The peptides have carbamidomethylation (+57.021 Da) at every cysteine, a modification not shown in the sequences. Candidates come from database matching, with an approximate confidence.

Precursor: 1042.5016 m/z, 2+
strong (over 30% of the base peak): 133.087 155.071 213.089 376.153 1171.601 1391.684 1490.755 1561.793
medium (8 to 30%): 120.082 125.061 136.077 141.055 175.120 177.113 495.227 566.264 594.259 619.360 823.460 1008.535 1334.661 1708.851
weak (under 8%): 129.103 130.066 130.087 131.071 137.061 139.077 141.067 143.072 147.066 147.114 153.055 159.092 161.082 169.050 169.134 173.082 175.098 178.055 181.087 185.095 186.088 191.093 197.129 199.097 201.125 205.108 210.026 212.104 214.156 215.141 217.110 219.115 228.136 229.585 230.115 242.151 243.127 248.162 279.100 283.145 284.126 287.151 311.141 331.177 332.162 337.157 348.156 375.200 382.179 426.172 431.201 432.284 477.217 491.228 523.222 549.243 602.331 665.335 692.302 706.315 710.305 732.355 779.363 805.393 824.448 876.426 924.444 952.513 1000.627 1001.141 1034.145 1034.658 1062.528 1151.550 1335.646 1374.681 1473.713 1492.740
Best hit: PDYFAVGYYGQGFPSFLR, probability 0.99
Modified residues: none
Formula: C102H134N22O26
Share of listed intensity explained: 59%
Bond coverage: 10 of 17
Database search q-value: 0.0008
Organism: Homo sapiens
Residues the ladder does not order: P1-D2, G10-F13, P14-L17
Interpreted peaks: 175.12 (y1); 619.36 (y5); 1008.54 (y9); 1171.60 (y10); 1334.66 (y11); 1391.68 (y12); 1490.76 (y13); 1561.79 (y14); 1708.85 (y15); 213.09 (b2); 376.15 (b3); 523.22 (b4); 594.26 (b5); 602.33 (y5-NH3); 185.10 (a2); 348.16 (a3); 495.23 (a4); 566.26 (a5); 186.09 (int. GQ); 219.12 (int. FA); 228.14 (int. AVG); 279.10 (int. DY); 283.15 (int. YF-CO); 311.14 (int. YF); 332.16 (int. FPS); 382.18 (int. YFA); 426.17 (int. DYF); 120.08 (F immonium); 136.08 (Y immonium)

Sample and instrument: Organism: Homo sapiens. Proximity-labelling proteomics to find proteins interacting with the Kv1.3 potassium channel in Jurkat T cells. TurboID was fused to the N or C terminus of Kv1.3, or to a C-terminal fusion lacking the PDZ-binding motif, and stably expressed. Biotinylated proteins (streptavidin pull-down) and whole-cell proteomes were compared with untransduced control cells (n=3 per group). Experimental condition: strain: Jurkat clone E6-1; material: cells; medium: RPMI-1640 with 10% FBS. Protease for the digest: trypsin. Instrument = Q Exactive. Multiply charged fragments may be listed at their singly charged m/z, since the data were charge-deconvoluted.